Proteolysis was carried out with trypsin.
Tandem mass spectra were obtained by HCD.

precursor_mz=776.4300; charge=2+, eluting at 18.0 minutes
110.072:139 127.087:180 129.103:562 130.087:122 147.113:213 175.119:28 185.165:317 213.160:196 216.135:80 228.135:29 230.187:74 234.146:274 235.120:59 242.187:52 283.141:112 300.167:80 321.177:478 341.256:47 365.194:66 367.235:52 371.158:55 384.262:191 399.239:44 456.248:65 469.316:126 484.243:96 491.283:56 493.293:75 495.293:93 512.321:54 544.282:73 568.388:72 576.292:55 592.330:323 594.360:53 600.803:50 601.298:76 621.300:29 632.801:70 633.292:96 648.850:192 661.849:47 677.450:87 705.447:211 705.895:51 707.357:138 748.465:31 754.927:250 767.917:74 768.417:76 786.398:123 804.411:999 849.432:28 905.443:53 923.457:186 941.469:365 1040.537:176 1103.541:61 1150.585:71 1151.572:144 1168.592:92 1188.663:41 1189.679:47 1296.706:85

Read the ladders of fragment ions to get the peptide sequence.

Precursor m/z = 776.4300, charge = 2+, neutral mass = 1550.845 Da.

From a start of water plus a proton (19.018), the y ions read from the C-terminal end:
y1 147.113: +128.095 = K
y2 234.146: +87.033 = S
y3 321.177: +87.031 = S
y5 491.283: +170.106 = a gap (could be A + V, or G + L/I, in either order)
y6 592.330: +101.047 = T
y7 707.357: +115.027 = D
y8 804.411: +97.054 = P
y9 941.469: +137.058 = H
y10 1040.537: +99.068 = V
y11 1168.592: +128.055 = Q
y12 1296.706: +128.114 = K
Remaining mass between the last y ion and MH+: 255.15 = an unread stretch

Start at 1.007 (a proton) and follow the b series from the N-terminus:
b? 384.262: +383.255 = an unread stretch
b? 512.321: +128.059 = Q

What the steps support is [255.15]KQVHPDT[170.106]SSK; they leave the rest open.

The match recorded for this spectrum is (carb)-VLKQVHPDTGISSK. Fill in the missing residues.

255.15 = (carb)-VL (calculated 255.158)
170.106 = GI (calculated 170.106)
Calculated mass 1550.842 Da; observed 1550.845 Da.

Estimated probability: 99%
Annotation:
* 147.11 = y1
* 234.15 = y2
* 321.18 = y3
* 491.28 = y5
* 592.33 = y6
* 707.36 = y7
* 804.41 = y8
* 941.47 = y9
* 1040.54 = y10
* 1168.59 = y11
* 1296.71 = y12
* 648.85 = y12++
* 384.26 = b3
* 512.32 = b4
* 129.10 = y1-H2O
* 130.09 = y1-NH3
* 216.14 = y2-H2O
* 786.40 = y8-H2O
* 923.46 = y9-H2O
* 1150.59 = y11-H2O
* 1151.57 = y11-NH3
* 576.29 = y11-NH3++
* 367.24 = b3-NH3
* 495.29 = b4-NH3
* 594.36 = b5-NH3
* 767.92 = p-NH3++
* 228.14 = internal QV
* 235.12 = internal HP
* 242.19 = internal LK
* 365.19 = internal QVH
* 371.16 = internal PDTG
* 469.32 = internal LKQV
* 484.24 = internal PDTGI
* 110.07 = imm. H
* 768.42 = p-NH3++ M+1